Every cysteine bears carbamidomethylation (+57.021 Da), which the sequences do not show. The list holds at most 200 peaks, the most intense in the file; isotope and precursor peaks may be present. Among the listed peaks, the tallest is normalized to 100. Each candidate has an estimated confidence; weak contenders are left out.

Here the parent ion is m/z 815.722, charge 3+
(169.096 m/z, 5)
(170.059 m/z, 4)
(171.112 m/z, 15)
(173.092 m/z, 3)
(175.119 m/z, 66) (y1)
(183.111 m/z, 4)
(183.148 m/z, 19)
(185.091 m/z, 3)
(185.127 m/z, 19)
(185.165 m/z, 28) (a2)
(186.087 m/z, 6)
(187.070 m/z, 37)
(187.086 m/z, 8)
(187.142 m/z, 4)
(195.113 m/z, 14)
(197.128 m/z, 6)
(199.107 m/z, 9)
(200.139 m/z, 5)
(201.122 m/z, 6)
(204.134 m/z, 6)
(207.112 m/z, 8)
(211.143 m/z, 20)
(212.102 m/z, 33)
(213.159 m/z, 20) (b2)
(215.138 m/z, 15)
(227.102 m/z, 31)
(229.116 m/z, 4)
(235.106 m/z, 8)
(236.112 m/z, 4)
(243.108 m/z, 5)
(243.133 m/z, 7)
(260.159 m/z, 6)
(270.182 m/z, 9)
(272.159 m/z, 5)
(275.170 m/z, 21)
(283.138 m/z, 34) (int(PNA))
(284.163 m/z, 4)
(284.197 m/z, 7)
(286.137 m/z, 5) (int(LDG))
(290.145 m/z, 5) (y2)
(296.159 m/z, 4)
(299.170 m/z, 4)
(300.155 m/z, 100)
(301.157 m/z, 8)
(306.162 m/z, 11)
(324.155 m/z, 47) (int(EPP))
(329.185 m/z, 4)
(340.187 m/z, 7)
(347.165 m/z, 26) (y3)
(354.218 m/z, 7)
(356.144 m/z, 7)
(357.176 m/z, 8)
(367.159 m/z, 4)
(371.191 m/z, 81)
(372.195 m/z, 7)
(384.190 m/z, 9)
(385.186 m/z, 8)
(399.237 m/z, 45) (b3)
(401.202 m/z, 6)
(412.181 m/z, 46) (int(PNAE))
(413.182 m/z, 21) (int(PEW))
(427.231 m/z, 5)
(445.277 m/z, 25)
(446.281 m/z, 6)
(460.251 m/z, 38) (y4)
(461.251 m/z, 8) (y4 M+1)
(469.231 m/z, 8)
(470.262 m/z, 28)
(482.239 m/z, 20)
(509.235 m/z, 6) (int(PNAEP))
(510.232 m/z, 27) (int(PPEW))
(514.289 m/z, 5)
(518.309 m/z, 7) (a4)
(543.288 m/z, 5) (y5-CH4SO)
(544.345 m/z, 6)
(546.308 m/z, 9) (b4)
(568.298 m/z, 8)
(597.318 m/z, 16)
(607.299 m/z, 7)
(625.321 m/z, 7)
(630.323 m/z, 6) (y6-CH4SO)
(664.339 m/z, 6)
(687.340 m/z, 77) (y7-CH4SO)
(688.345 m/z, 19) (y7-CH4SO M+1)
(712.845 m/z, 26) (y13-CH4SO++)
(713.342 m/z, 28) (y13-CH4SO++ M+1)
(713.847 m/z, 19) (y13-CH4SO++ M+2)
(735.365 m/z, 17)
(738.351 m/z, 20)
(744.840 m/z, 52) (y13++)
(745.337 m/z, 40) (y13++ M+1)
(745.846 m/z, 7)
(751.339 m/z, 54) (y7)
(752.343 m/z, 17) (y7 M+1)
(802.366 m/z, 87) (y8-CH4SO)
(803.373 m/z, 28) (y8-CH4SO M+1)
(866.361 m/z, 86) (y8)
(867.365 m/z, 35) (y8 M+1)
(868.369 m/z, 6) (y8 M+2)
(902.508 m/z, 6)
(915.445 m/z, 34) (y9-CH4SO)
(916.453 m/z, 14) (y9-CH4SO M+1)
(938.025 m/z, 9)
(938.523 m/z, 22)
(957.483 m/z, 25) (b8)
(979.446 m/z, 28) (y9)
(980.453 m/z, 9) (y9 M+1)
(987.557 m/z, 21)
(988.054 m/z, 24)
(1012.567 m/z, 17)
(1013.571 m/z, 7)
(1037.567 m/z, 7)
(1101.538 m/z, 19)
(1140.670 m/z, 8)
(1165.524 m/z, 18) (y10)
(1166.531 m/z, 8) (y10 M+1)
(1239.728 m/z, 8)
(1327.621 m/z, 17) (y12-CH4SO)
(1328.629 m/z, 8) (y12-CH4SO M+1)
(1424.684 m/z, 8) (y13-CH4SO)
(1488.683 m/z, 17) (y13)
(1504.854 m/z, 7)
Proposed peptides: {"LVWFPNAEPPEWLDGSM[+15.9949]IGDR": "99%"}
Modifications: oxidation on M17; Monoisotopic mass: 2444.1471 Da; Matched intensity: 55%; Bonds covered: 12 of 20; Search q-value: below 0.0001; Precursor neutral mass: 2444.144 Da

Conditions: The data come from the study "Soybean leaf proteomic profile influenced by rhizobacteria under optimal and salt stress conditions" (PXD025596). The material is from Glycine max. Sample details: material: leaf; setting: growth chamber, vermiculite; time: 28 days after planting. Protein cleavage by trypsin. Instrument used: Q Exactive HF.